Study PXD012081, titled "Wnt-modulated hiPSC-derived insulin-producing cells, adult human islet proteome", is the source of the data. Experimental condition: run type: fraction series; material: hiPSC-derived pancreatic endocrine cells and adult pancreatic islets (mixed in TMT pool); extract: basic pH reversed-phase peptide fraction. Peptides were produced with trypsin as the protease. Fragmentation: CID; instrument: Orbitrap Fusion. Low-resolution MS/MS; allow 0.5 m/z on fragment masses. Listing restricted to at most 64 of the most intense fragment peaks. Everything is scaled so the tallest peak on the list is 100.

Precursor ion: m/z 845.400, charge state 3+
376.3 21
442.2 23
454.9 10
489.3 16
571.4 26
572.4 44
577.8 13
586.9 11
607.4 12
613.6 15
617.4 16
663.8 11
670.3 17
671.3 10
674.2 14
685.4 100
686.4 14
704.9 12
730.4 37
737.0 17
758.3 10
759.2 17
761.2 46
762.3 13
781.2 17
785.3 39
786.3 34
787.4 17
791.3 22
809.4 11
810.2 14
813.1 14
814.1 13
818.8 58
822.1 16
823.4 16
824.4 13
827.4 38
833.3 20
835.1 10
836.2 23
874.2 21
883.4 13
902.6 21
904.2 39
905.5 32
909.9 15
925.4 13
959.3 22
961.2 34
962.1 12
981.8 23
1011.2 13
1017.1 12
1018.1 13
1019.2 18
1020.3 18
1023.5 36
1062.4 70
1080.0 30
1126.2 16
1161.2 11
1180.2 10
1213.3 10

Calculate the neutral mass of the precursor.
2533.178 Da. Working: subtract the proton mass 1.00728 from the m/z, then multiply by 3.

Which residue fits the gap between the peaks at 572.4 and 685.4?
Subtraction gives 113.0, which matches the residue mass of leucine or isoleucine (L/I) (113.1).

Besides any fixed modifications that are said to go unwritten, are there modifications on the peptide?
Yes; a TMT 6/10/11-plex tag on the N-terminus, carbamidomethylation on C11 and carbamidomethylation on C17.

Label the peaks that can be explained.
ion	m/z
y(5)	674.2
y(6) +S	761.2
y(7) +L	874.2
y(8) +S	961.2
y(9) +T	1062.4
y(12)^2 +SC(+57.02)V	704.9
y(17)^2	925.4
y(18)^2 +I	981.8
b(3) +(+229.16)-VQD	572.4
b(4) +I	685.4
b(6) +PT	883.4
b(10)^2	607.4
b(12)^2 +C(+57.02)V	737.0
b(14)-18^2	822.1
b(4) isotope	686.4
y(8) isotope	962.1

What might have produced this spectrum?
(+229.16)-VQDIPTGADSC(+57.02)VTSLSC(+57.02)DSHR
Reliability: 99%

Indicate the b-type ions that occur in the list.
b3, b4, b6, b10 and b12.

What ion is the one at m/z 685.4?
m/z 685.4 is b(4): the first 4 residues (VQDI), charge 1+.